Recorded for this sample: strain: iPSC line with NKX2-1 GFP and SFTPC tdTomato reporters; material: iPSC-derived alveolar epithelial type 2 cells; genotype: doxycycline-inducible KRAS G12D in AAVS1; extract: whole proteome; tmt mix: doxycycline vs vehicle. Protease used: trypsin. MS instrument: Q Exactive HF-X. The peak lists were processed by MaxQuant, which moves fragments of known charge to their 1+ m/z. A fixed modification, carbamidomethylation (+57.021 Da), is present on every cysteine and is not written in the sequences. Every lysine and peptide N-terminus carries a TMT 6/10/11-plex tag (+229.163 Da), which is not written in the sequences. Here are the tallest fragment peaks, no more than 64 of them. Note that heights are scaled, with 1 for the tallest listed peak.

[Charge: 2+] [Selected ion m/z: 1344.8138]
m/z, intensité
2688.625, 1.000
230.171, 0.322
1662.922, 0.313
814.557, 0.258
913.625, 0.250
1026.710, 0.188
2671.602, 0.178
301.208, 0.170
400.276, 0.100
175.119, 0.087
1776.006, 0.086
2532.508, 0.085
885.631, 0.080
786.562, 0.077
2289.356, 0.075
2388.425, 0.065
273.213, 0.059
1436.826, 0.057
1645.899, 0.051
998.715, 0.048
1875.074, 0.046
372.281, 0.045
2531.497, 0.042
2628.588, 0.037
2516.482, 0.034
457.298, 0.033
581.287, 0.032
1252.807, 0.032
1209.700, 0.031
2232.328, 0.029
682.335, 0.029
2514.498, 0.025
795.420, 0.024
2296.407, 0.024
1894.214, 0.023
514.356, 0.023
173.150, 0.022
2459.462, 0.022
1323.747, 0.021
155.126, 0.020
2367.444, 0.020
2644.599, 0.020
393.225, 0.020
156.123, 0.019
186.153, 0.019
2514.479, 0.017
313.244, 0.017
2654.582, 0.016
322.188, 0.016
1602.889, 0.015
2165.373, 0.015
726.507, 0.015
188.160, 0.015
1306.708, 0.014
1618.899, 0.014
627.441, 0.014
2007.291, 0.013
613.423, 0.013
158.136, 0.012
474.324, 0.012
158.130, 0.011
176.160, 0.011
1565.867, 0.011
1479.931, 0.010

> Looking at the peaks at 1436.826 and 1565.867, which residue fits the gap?
Difference 129.041, in line with glutamate (E) (residue mass 129.043).

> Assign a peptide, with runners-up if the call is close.
AVGKVIPELNGKLTGMAFR
Est. probability: 0.99
Could also be: nothing close

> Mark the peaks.
175.119 [y1 +R] | 322.188 [y2 +F] | 393.225 [y3 +A] | 581.287 [y5 +GM] | 682.335 [y6 +T] | 795.420 [y7 +L] | 1209.700 [y9 +GK] | 1323.747 [y10 +N] | 1436.826 [y11 +L] | 1565.867 [y12 +E] | 1662.922 [y13 +P] | 1776.006 [y14 +I] | 1875.074 [y15 +V] | 2232.328 [y16 +K] | 2289.356 [y17 +G] | 2388.425 [y18 +V] | 301.208 [b1 +A] | 400.276 [b2 +V] | 457.298 [b3 +G] | 814.557 [b4 +K] | 913.625 [b5 +V] | 1026.710 [b6 +I] | 1252.807 [b8 +PE] | 1479.931 [b10 +LN] | 1894.214 [b12 +GK] | 2007.291 [b13 +L] | 2165.373 [b15 +TG] | 2296.407 [b16 +M] | 2367.444 [b17 +A] | 2514.498 [b18 +F] | 1306.708 [y10-NH3] | 1645.899 [y13-NH3] | 273.213 [a1] | 372.281 [a2] | 786.562 [a4] | 885.631 [a5] | 998.715 [a6] | 2688.625 [precursor] | 514.356 [int VGK] | 613.423 [int VGKV] | 627.441 [int GKVI] | 230.171 [cleaved tag]

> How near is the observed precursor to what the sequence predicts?
Since the calculated m/z is 1344.8137, the error works out to +0.1 ppm.

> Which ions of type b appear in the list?
b1, b2, b3, b4, b5, b6, b8, b10, b12, b13, b15, b16, b17 and b18.

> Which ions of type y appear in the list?
y1, y2, y3, y5, y6, y7, y9, y10, y11, y12, y13, y14, y15, y16, y17 and y18.